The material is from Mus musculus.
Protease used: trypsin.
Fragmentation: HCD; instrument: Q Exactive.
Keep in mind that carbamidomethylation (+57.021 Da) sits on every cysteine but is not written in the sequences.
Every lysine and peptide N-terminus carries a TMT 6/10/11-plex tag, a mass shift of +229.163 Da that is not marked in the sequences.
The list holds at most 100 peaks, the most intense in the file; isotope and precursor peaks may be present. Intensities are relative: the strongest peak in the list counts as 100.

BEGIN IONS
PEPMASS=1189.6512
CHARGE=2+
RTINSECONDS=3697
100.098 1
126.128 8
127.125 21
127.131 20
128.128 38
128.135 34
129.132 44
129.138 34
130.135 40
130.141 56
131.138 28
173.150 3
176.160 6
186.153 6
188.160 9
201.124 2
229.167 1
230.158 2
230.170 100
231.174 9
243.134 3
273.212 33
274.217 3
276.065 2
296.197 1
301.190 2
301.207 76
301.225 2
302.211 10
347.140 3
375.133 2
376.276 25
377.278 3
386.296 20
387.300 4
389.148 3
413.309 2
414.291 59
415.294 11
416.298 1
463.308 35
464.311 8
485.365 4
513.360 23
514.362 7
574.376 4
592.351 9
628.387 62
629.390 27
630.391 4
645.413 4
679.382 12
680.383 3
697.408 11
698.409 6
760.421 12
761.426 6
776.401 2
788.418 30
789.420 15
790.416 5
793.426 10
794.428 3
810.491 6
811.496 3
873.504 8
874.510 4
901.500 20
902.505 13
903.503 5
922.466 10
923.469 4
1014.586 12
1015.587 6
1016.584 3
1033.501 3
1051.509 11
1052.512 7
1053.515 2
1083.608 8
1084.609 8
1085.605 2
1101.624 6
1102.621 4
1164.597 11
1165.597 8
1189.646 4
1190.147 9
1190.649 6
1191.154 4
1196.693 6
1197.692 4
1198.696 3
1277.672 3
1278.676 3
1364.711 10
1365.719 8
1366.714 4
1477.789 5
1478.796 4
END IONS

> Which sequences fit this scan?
{"AIVDCIISIIEENSESK": 0.99}

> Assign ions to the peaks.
{"230.170": "intact tag", "301.207": "b_1", "628.387": "b_4", "414.291": "b_2", "130.141": "reporter", "129.132": "reporter", "130.135": "reporter", "128.128": "reporter", "463.308": "y_2", "129.138": "reporter", "128.135": "reporter", "273.212": "a_1", "788.418": "b_5", "131.138": "reporter", "629.390": "b_4 M+1", "376.276": "y_1", "513.360": "b_3", "127.125": "reporter", "386.296": "a_2", "127.131": "reporter", "901.500": "b_6", "789.420": "b_5 M+1", "902.505": "b_6 M+1", "760.421": "a_5", "679.382": "y_4", "1014.586": "b_7", "415.294": "b_2 M+1", "1164.597": "y_8", "1051.509": "y_7", "793.426": "y_5", "1364.711": "y_10", "302.211": "b_1 M+1", "922.466": "y_6", "231.174": "intact tag M+1", "1190.147": "precursor++ M+1", "592.351": "y_3", "1083.608": "b_8-H2O", "126.128": "reporter", "873.504": "a_6", "1165.597": "y_8 M+1", "1365.719": "y_10 M+1", "464.311": "y_2 M+1", "1084.609": "b_8-H2O M+1", "514.362": "b_3 M+1", "1052.512": "y_7 M+1", "1015.587": "b_7 M+1", "761.426": "a_5 M+1", "1190.649": "precursor++ M+2", "1101.624": "b_8", "1196.693": "b_9-H2O", "790.416": "b_5 M+2", "903.503": "b_6 M+2", "1477.789": "y_11", "485.365": "a_3", "874.510": "a_6 M+1", "923.469": "y_6 M+1", "1366.714": "y_10 M+2", "1478.796": "y_11 M+1", "1191.154": "precursor++ M+3", "1197.692": "b_9-H2O M+1", "630.391": "b_4 M+2", "1102.621": "b_8 M+1", "387.300": "a_2 M+1", "1189.646": "precursor++", "794.428": "y_5 M+1", "377.278": "y_1 M+1", "1016.584": "b_7 M+2", "1278.676": "y_9 M+1", "1277.672": "y_9", "680.383": "y_4 M+1", "243.134": "int(IE)", "1033.501": "y_7-H2O", "389.148": "int(DCI)", "1198.696": "b_9-H2O M+2", "274.217": "a_1 M+1", "1085.605": "b_8-H2O M+2", "375.133": "int(VDC)", "276.065": "int(DC)", "776.401": "y_5-NH3", "201.124": "int(IS)", "1053.515": "y_7 M+2", "416.298": "b_2 M+2"}

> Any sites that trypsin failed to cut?
Zero.